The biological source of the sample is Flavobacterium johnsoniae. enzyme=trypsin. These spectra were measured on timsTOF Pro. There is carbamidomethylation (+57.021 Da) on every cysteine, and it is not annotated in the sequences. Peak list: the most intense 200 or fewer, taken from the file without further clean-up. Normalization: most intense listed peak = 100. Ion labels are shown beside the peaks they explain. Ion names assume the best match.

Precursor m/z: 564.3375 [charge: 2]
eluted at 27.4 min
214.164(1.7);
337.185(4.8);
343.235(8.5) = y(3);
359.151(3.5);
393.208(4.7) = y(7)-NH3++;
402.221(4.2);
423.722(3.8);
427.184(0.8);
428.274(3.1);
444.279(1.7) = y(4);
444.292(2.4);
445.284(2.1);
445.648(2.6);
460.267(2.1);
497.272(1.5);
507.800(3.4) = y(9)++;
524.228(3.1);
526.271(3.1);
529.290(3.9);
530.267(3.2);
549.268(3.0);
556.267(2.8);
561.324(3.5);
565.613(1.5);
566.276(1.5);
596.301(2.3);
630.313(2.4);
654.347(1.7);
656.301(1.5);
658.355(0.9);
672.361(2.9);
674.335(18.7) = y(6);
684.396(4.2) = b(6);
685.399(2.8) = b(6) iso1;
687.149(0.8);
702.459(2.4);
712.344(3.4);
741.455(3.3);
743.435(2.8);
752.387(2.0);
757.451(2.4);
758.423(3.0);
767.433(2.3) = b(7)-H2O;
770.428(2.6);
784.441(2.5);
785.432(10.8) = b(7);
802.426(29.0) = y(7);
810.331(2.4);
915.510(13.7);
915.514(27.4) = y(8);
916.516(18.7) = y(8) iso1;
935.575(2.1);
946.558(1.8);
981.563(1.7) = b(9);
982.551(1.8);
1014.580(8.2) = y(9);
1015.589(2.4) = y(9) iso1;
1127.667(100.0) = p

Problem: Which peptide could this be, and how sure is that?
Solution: LVIKDDTPVK
Match confidence: 99%
Could also be: none